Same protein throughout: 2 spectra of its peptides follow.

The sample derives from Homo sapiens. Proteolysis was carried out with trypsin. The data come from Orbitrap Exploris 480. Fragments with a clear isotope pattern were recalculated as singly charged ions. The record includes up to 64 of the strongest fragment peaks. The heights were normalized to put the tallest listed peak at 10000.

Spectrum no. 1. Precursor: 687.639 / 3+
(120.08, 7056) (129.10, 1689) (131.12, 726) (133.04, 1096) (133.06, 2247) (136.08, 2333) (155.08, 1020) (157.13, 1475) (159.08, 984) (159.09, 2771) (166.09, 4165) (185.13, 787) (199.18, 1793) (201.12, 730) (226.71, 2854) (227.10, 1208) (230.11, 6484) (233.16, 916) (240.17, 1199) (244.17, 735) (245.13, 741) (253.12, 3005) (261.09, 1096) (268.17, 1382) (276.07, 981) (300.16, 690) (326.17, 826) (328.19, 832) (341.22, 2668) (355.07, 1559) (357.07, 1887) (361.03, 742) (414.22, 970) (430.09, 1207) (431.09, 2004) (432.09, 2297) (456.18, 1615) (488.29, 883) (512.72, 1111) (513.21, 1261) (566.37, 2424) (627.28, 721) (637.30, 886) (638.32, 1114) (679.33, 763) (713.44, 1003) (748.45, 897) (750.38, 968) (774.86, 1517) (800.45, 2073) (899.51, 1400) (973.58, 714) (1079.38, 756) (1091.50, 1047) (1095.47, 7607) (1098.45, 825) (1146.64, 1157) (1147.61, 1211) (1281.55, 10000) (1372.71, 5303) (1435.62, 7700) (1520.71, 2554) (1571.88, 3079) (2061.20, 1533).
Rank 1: ERDDHEELAWPGIMESF
How sure: 0.99
Peaks accounted for: b10 (1281.55), b12 (1435.62), b9 (1095.47), immonium F (120.08), y1 (166.09), y2 (253.12), immonium W (159.09), b7^2 (456.18), b13^2 (774.86), int PGI (268.17), b8^2 (512.72)

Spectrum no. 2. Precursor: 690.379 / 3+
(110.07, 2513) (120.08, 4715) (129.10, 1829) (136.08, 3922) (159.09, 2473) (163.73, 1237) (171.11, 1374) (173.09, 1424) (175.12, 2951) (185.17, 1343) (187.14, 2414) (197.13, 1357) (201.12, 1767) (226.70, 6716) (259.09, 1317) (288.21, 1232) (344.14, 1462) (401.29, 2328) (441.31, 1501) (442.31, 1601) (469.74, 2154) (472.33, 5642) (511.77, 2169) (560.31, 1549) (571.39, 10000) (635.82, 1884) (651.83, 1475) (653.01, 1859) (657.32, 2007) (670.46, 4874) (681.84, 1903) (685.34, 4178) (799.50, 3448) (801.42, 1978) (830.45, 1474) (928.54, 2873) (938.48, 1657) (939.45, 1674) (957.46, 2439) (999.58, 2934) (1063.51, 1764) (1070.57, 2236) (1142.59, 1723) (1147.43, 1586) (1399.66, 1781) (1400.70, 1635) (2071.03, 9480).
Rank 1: ASLTATHSSTLAEEVVALLR
How sure: 0.99
Peaks accounted for: y5 (571.39), y4 (472.33), y6 (670.46), y7 (799.50), y1 (175.12), y9 (999.58), y8 (928.54), immonium H (110.07), b10 (957.46), y3 (401.29), b11 (1070.57), b13^2 (635.82), b14 (1399.66), b10-H2O (939.45), y2 (288.21)

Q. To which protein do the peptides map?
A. E3 ubiquitin-protein ligase HERC2 (HERC2, O95714).